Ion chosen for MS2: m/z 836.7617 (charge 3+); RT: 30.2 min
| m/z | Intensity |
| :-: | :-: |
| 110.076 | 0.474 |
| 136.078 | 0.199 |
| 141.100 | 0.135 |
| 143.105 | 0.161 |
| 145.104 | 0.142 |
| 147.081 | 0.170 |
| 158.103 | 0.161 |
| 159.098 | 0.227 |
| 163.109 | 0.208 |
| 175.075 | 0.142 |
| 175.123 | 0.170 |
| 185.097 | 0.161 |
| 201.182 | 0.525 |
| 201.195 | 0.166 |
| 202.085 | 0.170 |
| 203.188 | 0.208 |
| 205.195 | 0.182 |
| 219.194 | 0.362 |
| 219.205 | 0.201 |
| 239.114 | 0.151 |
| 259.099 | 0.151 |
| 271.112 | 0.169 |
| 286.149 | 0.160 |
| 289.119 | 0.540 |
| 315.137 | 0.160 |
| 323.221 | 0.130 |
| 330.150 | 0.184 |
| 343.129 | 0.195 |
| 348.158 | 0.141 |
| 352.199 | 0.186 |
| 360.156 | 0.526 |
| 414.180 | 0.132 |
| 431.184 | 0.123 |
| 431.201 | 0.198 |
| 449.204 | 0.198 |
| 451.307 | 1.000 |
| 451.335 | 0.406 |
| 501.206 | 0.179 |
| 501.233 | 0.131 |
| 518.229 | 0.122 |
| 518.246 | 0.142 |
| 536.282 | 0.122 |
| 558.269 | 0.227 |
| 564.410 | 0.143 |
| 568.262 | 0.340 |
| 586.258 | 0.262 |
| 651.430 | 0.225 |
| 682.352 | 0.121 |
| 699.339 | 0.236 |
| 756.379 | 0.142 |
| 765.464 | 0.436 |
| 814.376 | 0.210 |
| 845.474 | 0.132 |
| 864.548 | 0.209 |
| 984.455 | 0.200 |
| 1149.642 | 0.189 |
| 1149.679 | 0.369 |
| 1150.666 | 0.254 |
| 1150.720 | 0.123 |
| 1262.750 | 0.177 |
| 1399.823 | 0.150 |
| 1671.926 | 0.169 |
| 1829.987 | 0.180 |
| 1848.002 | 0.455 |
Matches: {"SSNAWDPSYTHIGIDVNSIK[+304.2054]": 0.99}
Formula: C104[13C]7H170N29[15N]O36 | Explained intensity: 30% | Bond coverage: 10 of 19 | Species: Arachis hypogaea | Neutral mass: 2507.263 Da | Stretches of unproven order: S1-N3, W5-D6, P7-T10, G13-D15, I19-K20
Peak assignments: 564.410 y2; 651.430 y3; 765.464 y4; 864.548 y5; 1149.679 y8; 1262.750 y9; 1399.823 y10; 1848.002 y14; 289.119 b3; 360.156 b4; 1829.987 y14-H2O; 343.129 b4-NH3; 348.158 int. PSY; 352.199 int. THI; 449.204 int. PSYT; 136.078 imm. Y

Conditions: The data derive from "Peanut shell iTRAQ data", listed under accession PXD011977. The sample originates from Arachis hypogaea. The sample: run type: fraction series; material: shell; extract: high-pH reversed-phase peptide fraction; itraq channels: mixed treatment conditions. Cleavage enzyme: trypsin. MS instrument: TripleTOF 5600.